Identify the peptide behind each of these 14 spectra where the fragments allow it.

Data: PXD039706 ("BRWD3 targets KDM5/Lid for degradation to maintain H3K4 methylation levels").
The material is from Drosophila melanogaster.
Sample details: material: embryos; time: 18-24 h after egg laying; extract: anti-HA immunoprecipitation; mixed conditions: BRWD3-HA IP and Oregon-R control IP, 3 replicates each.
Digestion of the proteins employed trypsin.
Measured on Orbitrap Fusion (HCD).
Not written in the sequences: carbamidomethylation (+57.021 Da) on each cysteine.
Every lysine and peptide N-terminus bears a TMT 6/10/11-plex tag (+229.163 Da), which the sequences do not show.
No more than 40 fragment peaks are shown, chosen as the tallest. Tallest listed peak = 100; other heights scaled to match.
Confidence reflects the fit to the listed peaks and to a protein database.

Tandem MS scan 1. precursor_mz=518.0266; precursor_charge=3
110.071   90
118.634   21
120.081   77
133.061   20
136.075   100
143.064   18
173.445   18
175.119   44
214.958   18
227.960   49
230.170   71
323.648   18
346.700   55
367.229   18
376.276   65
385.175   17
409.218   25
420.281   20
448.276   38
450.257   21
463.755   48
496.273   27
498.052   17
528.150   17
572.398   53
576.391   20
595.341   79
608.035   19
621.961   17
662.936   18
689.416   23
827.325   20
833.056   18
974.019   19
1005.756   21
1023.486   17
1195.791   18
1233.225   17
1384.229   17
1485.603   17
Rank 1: no peptide assigned

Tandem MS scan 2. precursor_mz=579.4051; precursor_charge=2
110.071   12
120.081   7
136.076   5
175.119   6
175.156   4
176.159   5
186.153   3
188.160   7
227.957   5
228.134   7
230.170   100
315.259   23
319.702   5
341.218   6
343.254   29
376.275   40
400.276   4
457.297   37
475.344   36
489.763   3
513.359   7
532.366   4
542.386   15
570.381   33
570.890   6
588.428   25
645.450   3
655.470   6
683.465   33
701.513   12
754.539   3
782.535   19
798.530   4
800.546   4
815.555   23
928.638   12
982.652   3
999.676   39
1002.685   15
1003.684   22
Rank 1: LGLIGVK [probable, 85%]
Formula: C49[13C]8H102N10[15N]2O12
Share of listed intensity explained: 55%
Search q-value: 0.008
Order taken from the database: none
Assigned peaks: 230.170 is whole tag, 376.275 is y1, 475.344 is y2, 683.465 is b5, 343.254 is b1, 315.259 is a1, 815.555 is y6, 782.535 is b6, 513.359 is b3, 570.890 is parent-NH3^2, 341.218 is int GLIG, 655.470 is a5, 400.276 is b2, 532.366 is y3, 798.530 is y6-NH3, 645.450 is y4, 754.539 is a6

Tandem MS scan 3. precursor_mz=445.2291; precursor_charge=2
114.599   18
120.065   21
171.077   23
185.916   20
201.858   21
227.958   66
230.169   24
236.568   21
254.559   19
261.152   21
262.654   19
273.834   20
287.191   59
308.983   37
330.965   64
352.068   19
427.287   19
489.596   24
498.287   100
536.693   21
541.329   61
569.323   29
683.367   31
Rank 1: GPNANST [likely, 75%]
Assigned peaks: 498.287 is b3, 541.329 is a4, 287.191 is b1, 683.367 is b5, 569.323 is b4, 230.169 is whole tag, 120.065 is y1

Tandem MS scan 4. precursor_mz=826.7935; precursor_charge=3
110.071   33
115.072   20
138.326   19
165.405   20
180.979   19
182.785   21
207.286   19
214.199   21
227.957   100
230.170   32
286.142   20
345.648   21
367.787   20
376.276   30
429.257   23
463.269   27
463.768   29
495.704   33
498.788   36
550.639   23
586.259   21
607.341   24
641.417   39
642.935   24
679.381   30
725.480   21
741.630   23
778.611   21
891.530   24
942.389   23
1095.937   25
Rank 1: no peptide assigned

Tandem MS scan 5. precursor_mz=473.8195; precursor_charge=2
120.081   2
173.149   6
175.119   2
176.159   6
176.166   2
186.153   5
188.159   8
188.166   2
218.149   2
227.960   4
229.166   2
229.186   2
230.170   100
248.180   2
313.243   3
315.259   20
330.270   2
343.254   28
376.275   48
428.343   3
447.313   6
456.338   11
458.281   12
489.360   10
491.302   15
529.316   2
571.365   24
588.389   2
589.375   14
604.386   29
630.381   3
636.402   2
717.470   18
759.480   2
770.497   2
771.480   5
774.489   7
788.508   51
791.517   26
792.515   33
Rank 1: not identified

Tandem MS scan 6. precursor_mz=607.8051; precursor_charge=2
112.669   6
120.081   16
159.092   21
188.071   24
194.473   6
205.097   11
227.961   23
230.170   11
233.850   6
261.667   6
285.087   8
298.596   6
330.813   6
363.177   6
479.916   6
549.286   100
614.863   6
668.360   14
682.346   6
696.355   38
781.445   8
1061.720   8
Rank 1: GFDFLSNW [possible, 55%]
Assigned peaks: 549.286 is b3, 696.355 is b4, 159.092 is imm(W), 120.081 is imm(F), 668.360 is a4, 205.097 is y1, 230.170 is whole tag

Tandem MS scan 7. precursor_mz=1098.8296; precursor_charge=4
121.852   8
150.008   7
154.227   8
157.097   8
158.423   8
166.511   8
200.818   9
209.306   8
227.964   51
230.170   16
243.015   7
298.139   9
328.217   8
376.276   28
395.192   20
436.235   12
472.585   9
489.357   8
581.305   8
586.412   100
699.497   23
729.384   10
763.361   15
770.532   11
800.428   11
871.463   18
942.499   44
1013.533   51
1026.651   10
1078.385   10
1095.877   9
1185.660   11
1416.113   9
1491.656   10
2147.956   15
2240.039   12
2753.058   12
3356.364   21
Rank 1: not identified

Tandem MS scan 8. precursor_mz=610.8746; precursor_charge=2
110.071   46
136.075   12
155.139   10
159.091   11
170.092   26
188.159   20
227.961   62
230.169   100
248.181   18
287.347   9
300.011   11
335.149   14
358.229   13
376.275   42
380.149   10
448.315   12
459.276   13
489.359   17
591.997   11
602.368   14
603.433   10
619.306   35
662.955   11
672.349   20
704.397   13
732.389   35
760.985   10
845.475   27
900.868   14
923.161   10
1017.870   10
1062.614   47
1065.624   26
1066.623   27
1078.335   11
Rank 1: GATCLLK [likely, 80%]
Assigned peaks: 230.169 is whole tag, 376.275 is y1, 619.306 is b4, 732.389 is b5, 845.475 is b6, 489.359 is y2, 704.397 is a5, 459.276 is b3, 358.229 is b2

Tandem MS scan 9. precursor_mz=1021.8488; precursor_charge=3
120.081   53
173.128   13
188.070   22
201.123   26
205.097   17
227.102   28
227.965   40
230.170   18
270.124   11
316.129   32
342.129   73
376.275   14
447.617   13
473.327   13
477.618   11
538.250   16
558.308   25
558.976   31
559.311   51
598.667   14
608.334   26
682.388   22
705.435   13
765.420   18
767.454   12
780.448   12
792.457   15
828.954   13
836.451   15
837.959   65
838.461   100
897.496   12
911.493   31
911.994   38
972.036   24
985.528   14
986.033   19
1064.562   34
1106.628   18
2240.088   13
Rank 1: none found

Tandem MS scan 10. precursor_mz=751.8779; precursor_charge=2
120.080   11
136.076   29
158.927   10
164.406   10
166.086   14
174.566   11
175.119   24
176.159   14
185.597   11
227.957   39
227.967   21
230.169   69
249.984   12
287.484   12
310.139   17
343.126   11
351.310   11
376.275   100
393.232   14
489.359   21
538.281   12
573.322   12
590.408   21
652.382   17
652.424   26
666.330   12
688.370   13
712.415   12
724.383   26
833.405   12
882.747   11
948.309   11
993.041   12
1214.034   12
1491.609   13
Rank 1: no reliable match

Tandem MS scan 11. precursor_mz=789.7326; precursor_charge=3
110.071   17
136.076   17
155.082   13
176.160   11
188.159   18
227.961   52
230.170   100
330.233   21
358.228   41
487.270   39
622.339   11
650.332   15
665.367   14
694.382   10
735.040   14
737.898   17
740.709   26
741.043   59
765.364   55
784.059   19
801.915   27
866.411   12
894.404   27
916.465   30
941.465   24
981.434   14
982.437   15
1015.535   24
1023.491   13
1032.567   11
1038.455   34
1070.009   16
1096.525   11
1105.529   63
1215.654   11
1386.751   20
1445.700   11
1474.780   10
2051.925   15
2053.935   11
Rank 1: unknown

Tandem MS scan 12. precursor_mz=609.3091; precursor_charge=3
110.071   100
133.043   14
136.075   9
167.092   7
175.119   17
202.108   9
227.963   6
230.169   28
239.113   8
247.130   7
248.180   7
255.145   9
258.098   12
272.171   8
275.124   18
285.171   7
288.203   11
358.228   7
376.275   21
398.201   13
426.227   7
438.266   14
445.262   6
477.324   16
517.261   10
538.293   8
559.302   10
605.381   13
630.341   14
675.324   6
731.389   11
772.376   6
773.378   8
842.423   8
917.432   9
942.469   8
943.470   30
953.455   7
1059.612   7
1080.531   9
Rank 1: unknown

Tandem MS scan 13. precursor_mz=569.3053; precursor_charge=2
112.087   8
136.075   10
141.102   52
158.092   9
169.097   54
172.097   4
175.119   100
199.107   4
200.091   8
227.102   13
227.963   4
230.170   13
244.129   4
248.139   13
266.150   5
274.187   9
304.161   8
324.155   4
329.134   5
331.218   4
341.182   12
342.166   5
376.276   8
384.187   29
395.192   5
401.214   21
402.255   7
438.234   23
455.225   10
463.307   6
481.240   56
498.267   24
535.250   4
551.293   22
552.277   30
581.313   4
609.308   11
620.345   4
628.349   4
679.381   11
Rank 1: no reliable match

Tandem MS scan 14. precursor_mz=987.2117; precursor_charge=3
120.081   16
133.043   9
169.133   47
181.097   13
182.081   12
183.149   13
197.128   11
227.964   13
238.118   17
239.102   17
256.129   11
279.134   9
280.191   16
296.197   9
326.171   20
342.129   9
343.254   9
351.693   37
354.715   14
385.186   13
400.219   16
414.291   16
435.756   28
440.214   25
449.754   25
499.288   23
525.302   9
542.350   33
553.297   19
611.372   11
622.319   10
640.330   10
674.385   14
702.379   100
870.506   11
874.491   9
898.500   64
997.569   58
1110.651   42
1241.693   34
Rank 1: VVNRFSKDVDTIDNVLPMPWR [unlikely, 25%]; else ISQSRTGSEMELVRKPSDVGAPR at M+1 [unlikely, 25%]
Assigned peaks (top candidate): 898.500 is y7, 542.350 is b3, 449.754 is y7^2, 120.081 is imm(F), 400.219 is y6^2